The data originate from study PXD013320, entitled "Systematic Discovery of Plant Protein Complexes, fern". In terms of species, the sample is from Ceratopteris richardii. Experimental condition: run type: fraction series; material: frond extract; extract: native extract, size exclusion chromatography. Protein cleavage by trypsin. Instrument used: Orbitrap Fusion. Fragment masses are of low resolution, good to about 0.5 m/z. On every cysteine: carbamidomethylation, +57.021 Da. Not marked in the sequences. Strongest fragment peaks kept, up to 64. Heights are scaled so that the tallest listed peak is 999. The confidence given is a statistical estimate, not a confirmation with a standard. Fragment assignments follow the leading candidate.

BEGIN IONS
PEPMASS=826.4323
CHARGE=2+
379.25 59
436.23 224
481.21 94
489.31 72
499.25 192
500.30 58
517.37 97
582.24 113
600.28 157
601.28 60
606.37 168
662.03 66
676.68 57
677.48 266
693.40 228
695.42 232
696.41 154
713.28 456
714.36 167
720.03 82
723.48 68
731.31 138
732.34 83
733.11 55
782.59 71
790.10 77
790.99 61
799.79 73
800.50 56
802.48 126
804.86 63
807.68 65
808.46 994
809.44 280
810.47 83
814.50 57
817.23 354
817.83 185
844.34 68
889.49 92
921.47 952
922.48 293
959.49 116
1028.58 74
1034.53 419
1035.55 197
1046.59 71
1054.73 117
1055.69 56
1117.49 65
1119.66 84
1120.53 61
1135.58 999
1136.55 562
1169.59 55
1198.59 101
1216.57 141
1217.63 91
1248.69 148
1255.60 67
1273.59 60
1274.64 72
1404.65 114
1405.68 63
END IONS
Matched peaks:
| m/z | ion |
|---|---|
| 1135.58 | y(11) |
| 808.46 | y(8) |
| 921.47 | y(9) |
| 1136.55 | y(11) M+1 |
| 713.28 | b(7)-H2O |
| 1034.53 | y(10) |
| 817.23 | prec-H2O(2+) |
| 922.48 | y(9) M+1 |
| 809.44 | y(8) M+1 |
| 693.40 | y(7) |
| 436.23 | y(4) |
| 1035.55 | y(10) M+1 |
| 499.25 | b(5)-H2O |
| 606.37 | y(6) |
| 600.28 | b(6)-H2O |
| 1248.69 | y(12) |
| 1216.57 | b(12) |
| 731.31 | b(7) |
| 959.49 | b(9) |
| 1404.65 | b(14) |
| 1198.59 | b(12)-H2O |
| 517.37 | b(5) |
| 1217.63 | b(12) M+1 |
| 732.34 | b(7) M+1 |
| 1028.58 | b(10)-H2O |
| 489.31 | a(5) |
| 1046.59 | b(10) |
| 844.34 | b(8) |
| 723.48 | y(14)-H2O(2+) |
| 1255.60 | b(13)-H2O |
| 1405.68 | b(14) M+1 |
| 1273.59 | b(13) |
| 379.25 | y(3) |
Suggested sequence: STNTLTIIDSGIGMTK
Confidence in the match: 0.99
Modifications: none | Elemental formula: C69H122N18O26S | Theoretical neutral mass: 1650.8498 Da | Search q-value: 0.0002 | Neutral mass: 1650.850 Da | Order not shown by the fragments: S1-T4, G11-I12, T15-K16